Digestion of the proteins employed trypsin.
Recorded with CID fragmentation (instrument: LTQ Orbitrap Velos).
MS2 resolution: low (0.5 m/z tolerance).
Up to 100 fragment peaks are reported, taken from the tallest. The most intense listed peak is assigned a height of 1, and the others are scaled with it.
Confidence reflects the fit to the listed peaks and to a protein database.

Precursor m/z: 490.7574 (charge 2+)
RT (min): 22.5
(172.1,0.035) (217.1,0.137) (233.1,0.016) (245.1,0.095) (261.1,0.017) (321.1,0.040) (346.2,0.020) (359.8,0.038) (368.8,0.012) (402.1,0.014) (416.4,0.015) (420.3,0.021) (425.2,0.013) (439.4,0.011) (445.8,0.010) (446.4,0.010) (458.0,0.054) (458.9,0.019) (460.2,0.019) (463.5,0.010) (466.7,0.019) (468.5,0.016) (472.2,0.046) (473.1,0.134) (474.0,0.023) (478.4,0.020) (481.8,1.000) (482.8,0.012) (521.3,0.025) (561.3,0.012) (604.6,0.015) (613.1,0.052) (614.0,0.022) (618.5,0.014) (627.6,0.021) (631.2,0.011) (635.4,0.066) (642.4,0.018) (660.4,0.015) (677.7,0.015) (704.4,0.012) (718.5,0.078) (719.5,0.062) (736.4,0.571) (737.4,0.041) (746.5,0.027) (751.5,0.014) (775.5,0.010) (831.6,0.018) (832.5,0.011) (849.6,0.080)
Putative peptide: MLTNTVSSK (99%)
Mods: none
Calculated monoisotopic mass: 979.5008 Da
Matched intensity: 72%
Observed mass: 979.500 Da
Order taken from the database: S7-K9
Fragment annotation: a2 or y2-NH3 at 217.1 | b2 at 245.1 | y3 at 321.1 | b3 at 346.2 | y7-H2O²⁺ at 359.8 | y4 at 420.3 | parent-H2O²⁺ at 481.8 | y5 at 521.3 | y6 at 635.4 | y7-H2O at 718.5 | y7 at 736.4 | y7 iso1 at 737.4 | y8 at 849.6